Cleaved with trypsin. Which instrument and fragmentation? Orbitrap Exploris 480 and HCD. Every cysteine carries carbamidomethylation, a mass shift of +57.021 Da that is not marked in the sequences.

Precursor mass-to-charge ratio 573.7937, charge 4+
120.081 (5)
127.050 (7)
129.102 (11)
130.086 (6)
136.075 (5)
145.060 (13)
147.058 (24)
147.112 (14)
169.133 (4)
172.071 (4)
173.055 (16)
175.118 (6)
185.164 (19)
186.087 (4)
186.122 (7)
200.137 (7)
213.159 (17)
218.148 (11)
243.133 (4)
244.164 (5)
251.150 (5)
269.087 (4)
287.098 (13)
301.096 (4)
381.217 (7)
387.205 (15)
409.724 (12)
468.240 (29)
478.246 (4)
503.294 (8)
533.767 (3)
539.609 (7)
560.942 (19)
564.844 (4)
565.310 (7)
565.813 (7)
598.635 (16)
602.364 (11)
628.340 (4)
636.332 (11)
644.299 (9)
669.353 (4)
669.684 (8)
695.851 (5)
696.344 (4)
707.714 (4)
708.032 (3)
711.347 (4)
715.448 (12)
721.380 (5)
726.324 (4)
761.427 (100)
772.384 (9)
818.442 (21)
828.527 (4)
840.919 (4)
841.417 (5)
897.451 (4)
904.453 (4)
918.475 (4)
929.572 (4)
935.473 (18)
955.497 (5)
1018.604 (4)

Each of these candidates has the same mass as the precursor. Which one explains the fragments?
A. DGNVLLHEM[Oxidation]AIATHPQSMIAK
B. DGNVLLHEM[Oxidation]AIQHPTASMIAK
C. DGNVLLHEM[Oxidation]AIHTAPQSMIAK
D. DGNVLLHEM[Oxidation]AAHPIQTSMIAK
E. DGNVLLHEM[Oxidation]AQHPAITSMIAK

DGNVLLHEM[Oxidation]AIQHPTASMIAK, labeled B. b and y ions that find a matching peak: 11 for A, 15 for B, 11 for C, 11 for D and 11 for E.

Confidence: 0.99
Matched peaks:
ion	m/z
y1-H2O	129.10
y1-NH3	130.09
a2	145.06
y1	147.11
b2	173.06
y2-H2O	200.14
y2	218.15
b3-H2O	269.09
b3	287.10
y8^2	409.72
y10-NH3^2	533.77
y15^3	560.94
y16^3	598.64
y17^3	636.33
y18^3	669.35
y18^3+i	669.68
y7	721.38
y14^2	772.38
y8	818.44
y15^2	840.92
y15^2+i	841.42
y16^2	897.45
y9	955.50